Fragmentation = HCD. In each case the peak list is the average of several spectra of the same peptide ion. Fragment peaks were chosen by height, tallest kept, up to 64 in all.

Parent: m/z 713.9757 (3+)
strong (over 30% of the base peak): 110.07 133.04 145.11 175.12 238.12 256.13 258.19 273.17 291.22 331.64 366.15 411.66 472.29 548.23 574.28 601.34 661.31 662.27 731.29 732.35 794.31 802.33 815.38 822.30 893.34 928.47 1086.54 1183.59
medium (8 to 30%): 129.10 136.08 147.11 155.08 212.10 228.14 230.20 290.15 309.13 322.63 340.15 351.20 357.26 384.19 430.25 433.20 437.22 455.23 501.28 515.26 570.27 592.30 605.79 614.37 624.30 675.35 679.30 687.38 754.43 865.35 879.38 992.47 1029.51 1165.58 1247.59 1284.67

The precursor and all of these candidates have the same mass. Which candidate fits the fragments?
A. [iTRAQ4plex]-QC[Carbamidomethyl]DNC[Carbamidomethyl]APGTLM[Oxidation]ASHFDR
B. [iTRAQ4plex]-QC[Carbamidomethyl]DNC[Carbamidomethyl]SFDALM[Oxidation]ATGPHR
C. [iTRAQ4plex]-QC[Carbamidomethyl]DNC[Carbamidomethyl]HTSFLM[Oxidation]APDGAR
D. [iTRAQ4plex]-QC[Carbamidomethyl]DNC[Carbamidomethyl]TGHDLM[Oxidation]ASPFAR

The peptide is [iTRAQ4plex]-QC[Carbamidomethyl]DNC[Carbamidomethyl]APGTLM[Oxidation]ASHFDR (A). Matched b and y ions per candidate: 16 for A, 6 for B, 7 for C and 6 for D.

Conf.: secure, 99%
Annotation:
175.12 → y1
290.15 → y2
437.22 → y3
574.28 → y4
661.31 → y5
732.35 → y6
879.38 → y7
992.47 → y8
1247.59 → y11
624.30 → y11^2
273.17 → b1
433.20 → b2
548.23 → b3
662.27 → b4
822.30 → b5
893.34 → b6
815.38 → y7-CH4SO
928.47 → y8-CH4SO
1029.51 → y9-CH4SO
1086.54 → y10-CH4SO
1183.59 → y11-CH4SO
592.30 → y11-CH4SO^2
794.31 → a5
865.35 → a6
238.12 → internal PGT-H2O
256.13 → internal PGT
110.07 → imm. H
133.04 → imm. C(cam)
145.11 → cleaved tag